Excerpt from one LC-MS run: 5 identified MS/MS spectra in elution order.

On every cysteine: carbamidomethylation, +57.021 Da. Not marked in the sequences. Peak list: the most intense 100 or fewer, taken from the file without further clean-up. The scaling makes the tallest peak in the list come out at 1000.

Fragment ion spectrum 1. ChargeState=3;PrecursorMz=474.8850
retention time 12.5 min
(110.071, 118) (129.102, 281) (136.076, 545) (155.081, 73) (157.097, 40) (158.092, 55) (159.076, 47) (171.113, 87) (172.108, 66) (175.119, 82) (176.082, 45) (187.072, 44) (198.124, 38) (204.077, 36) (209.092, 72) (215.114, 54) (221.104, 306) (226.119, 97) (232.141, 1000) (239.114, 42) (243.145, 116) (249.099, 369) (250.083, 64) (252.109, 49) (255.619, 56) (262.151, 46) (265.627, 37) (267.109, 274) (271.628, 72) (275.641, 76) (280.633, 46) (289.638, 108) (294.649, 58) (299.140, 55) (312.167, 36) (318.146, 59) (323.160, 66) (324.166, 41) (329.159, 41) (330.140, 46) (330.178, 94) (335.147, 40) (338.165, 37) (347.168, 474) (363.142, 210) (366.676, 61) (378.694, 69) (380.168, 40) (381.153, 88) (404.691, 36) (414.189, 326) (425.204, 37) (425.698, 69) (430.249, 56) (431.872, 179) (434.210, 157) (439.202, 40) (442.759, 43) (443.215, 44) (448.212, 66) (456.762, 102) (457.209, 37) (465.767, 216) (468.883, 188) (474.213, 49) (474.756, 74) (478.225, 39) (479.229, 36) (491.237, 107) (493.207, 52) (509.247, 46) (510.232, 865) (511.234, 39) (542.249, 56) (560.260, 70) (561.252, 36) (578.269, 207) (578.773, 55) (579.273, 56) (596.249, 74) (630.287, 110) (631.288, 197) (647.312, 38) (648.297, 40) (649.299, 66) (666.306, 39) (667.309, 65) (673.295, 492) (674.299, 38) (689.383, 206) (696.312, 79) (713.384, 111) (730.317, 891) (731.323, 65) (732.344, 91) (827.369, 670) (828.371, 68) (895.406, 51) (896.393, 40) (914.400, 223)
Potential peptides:
  EHNKSPGYYDGR (confidence 0.99)
Explained intensity: 68%
Backbone bonds with an ion: 11 of 11
Observed mass: 1421.633 Da
Order taken from the database: none
Assigned peaks:
- 110.071: immonium H
- 136.076: immonium Y
- 155.081: int(PG)
- 158.092: y1-17
- 175.119: y1
- 215.114: y2-17
- 232.141: y2
- 239.114: a2
- 243.145: int(NK)
- 249.099: b2-18
- 252.109: int(HN)
- 255.619: y4^2+
- 267.109: b2
- 289.638: b5-18^2+
- 312.167: int(NKS-18)
- 318.146: int(PGY)
- 329.159: y3-18
- 330.140: y3-17
- 330.178: int(NKS)
- 338.165: b6-18^2+
- 347.168: y3
- 363.142: b3-18
- 366.676: b7-18^2+
- 381.153: b3
- 414.189: y7^2+
- 431.872: y11^3+
- 448.212: b8-18^2+
- 457.209: b8^2+
- 468.883: precursor-18^3+
- 491.237: b4-18
- 493.207: y4-17
- 509.247: b4
- 510.232: y4
- 511.234: y4 M+1
- 578.269: b5-18
- 579.273: b5-18 M+1
- 673.295: y5
- 674.299: y5 M+1
- 730.317: y6
- 731.323: y6 M+1
- 732.344: b7-18
- 827.369: y7
- 828.371: y7 M+1
- 895.406: b8-18
- 896.393: b8-17
- 914.400: y8

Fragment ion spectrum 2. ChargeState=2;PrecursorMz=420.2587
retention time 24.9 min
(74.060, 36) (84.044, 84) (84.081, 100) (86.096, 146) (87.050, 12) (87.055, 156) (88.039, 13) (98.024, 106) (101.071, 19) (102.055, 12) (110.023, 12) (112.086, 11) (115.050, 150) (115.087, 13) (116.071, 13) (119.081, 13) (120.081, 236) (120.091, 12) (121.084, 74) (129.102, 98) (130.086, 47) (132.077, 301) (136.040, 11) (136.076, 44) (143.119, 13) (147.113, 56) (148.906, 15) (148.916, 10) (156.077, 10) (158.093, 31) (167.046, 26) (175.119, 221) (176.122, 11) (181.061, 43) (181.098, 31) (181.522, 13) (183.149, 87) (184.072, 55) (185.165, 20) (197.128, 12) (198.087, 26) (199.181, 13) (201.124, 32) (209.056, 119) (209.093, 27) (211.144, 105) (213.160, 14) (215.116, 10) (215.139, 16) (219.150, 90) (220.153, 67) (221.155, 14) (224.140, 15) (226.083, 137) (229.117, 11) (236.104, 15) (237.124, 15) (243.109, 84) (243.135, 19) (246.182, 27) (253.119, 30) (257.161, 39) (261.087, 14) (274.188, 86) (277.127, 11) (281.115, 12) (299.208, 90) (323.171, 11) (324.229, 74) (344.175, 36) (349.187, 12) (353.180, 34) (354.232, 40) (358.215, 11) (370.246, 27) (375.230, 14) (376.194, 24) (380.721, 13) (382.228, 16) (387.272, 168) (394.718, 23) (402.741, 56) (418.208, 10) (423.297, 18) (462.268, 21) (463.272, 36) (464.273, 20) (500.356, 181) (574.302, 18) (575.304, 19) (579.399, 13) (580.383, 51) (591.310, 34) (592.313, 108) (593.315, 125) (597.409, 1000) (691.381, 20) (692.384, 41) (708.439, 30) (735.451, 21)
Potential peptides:
  NQPLIVR (confidence 0.99)
Explained intensity: 50%
Backbone bonds with an ion: 5 of 6
Observed mass: 838.503 Da
Order taken from the database: N1-Q2
Assigned peaks:
- 84.044: immonium Q-17
- 86.096: immonium L/I
- 87.055: a1
- 101.071: immonium Q
- 112.086: immonium R-17
- 158.093: y1-17
- 175.119: y1
- 176.122: y1 M+1
- 183.149: int(PL-28)
- 185.165: int(IV-28)
- 211.144: int(PL)
- 213.160: int(IV)
- 215.116: a2
- 226.083: b2-17
- 243.109: b2
- 257.161: y2-17
- 274.188: y2
- 299.208: y5^2+
- 324.229: int(PLI)
- 370.246: y3-17
- 387.272: y3
- 423.297: int(PLIV)
- 500.356: y4
- 580.383: y5-17
- 597.409: y5
- 708.439: y6-17

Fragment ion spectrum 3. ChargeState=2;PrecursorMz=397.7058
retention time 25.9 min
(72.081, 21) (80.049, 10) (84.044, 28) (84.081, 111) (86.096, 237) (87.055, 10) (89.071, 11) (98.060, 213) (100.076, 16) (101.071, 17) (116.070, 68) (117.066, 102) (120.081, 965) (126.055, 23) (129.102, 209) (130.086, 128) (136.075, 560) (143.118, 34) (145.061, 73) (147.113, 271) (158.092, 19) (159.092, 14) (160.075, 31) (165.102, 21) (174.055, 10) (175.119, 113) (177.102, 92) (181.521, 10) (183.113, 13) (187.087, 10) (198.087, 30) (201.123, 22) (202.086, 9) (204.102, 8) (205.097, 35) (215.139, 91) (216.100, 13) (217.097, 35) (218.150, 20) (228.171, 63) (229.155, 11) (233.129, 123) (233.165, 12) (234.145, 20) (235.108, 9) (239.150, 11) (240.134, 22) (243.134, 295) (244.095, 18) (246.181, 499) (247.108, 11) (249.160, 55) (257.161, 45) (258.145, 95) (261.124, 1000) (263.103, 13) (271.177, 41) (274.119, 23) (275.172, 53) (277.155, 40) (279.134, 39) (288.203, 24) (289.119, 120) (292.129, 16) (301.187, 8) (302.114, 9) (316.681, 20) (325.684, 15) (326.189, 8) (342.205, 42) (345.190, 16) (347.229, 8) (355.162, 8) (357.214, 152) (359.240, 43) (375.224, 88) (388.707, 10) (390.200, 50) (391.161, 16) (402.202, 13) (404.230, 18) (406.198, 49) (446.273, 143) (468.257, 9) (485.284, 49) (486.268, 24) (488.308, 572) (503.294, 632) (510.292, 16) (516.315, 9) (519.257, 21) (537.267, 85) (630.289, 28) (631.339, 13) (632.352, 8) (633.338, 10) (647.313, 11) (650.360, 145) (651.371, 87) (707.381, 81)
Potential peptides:
  SGLFDQK (confidence 0.99)
Explained intensity: 32%
Backbone bonds with an ion: 6 of 6
Observed mass: 793.397 Da
Order taken from the database: none
Assigned peaks:
- 84.044: immonium Q-17
- 84.081: immonium K-17
- 86.096: immonium L/I
- 101.071: immonium Q
- 117.066: a2
- 120.081: immonium F
- 129.102: y1-18
- 130.086: y1-17
- 145.061: b2
- 147.113: y1
- 240.134: b3-18
- 257.161: y2-18
- 258.145: b3
- 275.172: y2
- 325.684: y5^2+
- 326.189: y5^2+ M+1
- 390.200: y3
- 391.161: int(FDQ)
- 519.257: y4-18
- 537.267: y4
- 630.289: b6-18
- 650.360: y5
- 707.381: y6

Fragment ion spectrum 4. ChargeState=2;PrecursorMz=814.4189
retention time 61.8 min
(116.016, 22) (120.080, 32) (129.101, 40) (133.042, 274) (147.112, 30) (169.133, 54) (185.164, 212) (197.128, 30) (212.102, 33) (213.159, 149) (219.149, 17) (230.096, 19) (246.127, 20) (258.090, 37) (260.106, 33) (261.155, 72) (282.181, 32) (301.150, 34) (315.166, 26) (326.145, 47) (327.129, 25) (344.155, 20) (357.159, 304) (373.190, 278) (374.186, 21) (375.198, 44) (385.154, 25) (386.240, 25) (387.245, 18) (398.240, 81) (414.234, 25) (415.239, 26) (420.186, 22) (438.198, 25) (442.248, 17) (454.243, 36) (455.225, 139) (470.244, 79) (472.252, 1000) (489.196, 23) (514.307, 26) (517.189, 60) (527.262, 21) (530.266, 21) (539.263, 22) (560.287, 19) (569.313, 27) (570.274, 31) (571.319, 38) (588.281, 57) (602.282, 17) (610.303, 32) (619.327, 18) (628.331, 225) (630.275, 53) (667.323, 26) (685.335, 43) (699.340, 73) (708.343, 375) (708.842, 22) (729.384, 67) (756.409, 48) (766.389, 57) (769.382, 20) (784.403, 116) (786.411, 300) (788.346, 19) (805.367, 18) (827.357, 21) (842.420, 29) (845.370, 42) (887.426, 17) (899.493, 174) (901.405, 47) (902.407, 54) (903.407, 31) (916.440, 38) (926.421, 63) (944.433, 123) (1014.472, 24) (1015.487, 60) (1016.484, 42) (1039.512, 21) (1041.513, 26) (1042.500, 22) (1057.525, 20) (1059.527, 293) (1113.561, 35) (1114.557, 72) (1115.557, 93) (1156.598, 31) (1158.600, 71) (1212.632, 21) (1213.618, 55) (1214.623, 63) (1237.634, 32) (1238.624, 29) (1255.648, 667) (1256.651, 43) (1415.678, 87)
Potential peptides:
  LVCPVCLGTGVPNNK (confidence 0.99)
Explained intensity: 71%
Backbone bonds with an ion: 12 of 14
Observed mass: 1626.823 Da
Order taken from the database: L1-V2, T9-G10
Assigned peaks:
- 129.101: y1-18
- 133.042: immonium C(cam)
- 147.112: y1
- 169.133: int(PV-28)
- 185.164: a2
- 197.128: int(PV)
- 212.102: int(PN)
- 213.159: b2
- 230.096: int(CP-28)
- 258.090: int(CP)
- 260.106: int(VC)
- 261.155: y2
- 315.166: int(GTGV)
- 326.145: int(PNN)
- 357.159: int(VCP)
- 373.190: b3
- 375.198: y3
- 442.248: a4
- 454.243: y4-18
- 455.225: y4-17
- 470.244: b4
- 472.252: y4
- 517.189: int(CPVC)
- 527.262: int(PVCLG)
- 530.266: y10^2+
- 569.313: b5
- 571.319: y5
- 619.327: y12-18^2+
- 699.340: y13-18^2+
- 708.343: y13^2+
- 708.842: y13^2+ M+1
- 729.384: y7
- 769.382: y8-17
- 786.411: y8
- 842.420: b7
- 899.493: y9
- 1039.512: b10-18
- 1041.513: y10-18
- 1042.500: y10-17
- 1057.525: b10
- 1059.527: y10
- 1156.598: b11
- 1158.600: y11
- 1237.634: y12-18
- 1255.648: y12
- 1256.651: y12 M+1
- 1415.678: y13

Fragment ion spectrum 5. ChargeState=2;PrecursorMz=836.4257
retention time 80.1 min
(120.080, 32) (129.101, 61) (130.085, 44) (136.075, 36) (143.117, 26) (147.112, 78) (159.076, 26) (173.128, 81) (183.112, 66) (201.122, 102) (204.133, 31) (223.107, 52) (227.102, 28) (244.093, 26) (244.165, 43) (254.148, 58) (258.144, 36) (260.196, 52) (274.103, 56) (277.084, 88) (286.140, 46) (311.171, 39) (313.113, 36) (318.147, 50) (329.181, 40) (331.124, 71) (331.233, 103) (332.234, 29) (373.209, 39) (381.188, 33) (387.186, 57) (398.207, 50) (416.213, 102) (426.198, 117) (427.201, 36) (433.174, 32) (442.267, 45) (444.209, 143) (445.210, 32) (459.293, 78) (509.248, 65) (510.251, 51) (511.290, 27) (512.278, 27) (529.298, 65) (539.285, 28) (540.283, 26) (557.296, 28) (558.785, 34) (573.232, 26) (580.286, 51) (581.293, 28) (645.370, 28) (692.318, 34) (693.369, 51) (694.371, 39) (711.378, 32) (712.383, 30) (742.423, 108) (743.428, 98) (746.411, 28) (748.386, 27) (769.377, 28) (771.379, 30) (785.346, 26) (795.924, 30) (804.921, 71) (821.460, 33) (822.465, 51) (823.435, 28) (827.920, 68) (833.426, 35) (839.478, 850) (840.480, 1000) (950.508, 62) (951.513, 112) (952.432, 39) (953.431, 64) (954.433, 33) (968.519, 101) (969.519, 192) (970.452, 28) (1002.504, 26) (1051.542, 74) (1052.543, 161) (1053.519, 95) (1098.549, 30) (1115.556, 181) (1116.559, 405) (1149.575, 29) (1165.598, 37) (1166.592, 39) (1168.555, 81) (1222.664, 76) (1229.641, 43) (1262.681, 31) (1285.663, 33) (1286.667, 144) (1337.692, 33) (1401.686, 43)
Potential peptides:
  ISADGIM(+15.99)EPPWQALK (confidence 0.99)
Explained intensity: 47%
Backbone bonds with an ion: 12 of 14
Observed mass: 1670.837 Da
Order taken from the database: I1-S2, A3-D4
Assigned peaks:
- 129.101: y1-18
- 130.085: y1-17
- 147.112: y1
- 173.128: a2
- 183.112: b2-18
- 201.122: b2
- 244.093: int(ADG)
- 244.165: a3
- 254.148: b3-18
- 260.196: y2
- 274.103: int(SAD)
- 286.140: int(DGI)
- 318.147: int(GIM(+15.99))
- 331.124: int(SADG)
- 331.233: y3
- 332.234: y3 M+1
- 387.186: b4
- 416.213: a5
- 426.198: b5-18
- 427.201: b5-18 M+1
- 433.174: int(DGIM(+15.99))
- 442.267: y4-17
- 444.209: b5
- 445.210: b5 M+1
- 459.293: y4
- 509.248: int(PPWQ)
- 529.298: a6
- 539.285: b6-18
- 557.296: b6
- 580.286: int(PPWQA)
- 581.293: int(PPWQA) M+1
- 645.370: y5
- 693.369: int(PPWQAL)
- 694.371: int(PPWQAL) M+1
- 742.423: y6
- 743.428: y6 M+1
- 771.379: y14-17^2+
- 827.920: precursor-17^2+
- 839.478: y7
- 950.508: y8-18
- 968.519: y8
- 1115.556: y9
- 1285.663: y11

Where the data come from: organism=Lathyrus oleraceus. Sample details: material: chloroplast membrane fraction; extract: sucrose gradient membrane fraction, in-gel tryptic digest. Peptides were produced with trypsin as the protease. MS/MS acquired on Orbitrap Eclipse.